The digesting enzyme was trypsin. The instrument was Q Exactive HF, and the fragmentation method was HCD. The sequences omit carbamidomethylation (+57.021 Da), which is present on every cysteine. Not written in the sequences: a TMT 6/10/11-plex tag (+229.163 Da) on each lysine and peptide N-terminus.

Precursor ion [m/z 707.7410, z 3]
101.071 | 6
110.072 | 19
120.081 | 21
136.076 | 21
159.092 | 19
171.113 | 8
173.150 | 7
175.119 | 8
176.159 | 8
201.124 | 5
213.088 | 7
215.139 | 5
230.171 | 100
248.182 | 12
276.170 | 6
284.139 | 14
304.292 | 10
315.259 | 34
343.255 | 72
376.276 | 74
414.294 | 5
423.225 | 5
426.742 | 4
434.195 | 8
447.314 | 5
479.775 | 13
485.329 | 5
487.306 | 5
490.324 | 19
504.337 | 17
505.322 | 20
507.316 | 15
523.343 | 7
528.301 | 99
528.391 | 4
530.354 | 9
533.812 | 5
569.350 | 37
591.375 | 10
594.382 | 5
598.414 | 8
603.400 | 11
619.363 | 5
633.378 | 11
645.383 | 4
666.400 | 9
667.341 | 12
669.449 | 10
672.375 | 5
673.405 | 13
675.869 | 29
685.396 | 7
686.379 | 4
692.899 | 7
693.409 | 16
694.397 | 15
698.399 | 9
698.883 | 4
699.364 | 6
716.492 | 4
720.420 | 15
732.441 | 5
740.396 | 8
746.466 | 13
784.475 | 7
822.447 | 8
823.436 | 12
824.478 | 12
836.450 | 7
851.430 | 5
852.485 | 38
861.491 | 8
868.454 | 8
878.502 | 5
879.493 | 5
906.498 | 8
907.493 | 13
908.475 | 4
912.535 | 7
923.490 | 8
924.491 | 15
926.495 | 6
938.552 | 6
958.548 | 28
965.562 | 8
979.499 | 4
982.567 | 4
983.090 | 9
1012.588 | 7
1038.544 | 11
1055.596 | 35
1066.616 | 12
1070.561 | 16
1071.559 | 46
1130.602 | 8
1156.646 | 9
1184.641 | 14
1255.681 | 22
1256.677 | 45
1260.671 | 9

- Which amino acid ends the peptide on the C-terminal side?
  Lysine (K).

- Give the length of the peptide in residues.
  Number of residues: 14.

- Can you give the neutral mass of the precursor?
  Taking the proton mass 1.00728 off the m/z and then multiplying by 3 gives 2120.201 Da.

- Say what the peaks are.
  y1 +K at 376.276; y2 +E at 505.322; y3 +Q at 633.378; y4 +L at 746.466; y5 +D at 861.491; y6 +P at 958.548; y6 2+ at 479.775; y7 +P at 1055.596; y7 2+ at 528.301; y8 +T at 1156.646; b1 +I at 343.255; b3 +PE at 569.350; b4 +P at 666.400; b5 +W at 852.485; b6 +I at 965.562; b7 +T at 1066.616; y2-H2O at 487.306; a1 at 315.259; int. PPDL at 423.225; Imm-Q at 101.071; Imm-W at 159.092; intact tag at 230.171

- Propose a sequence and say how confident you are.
  IPEPWITPPDLQEK (confident)
Looks chimeric with: IFTEWMK [z=2] - b2 at 490.324; y2 at 507.316; b3 at 591.375; b4 at 720.420; b5 at 906.498; y5 at 923.490; y6 at 1070.561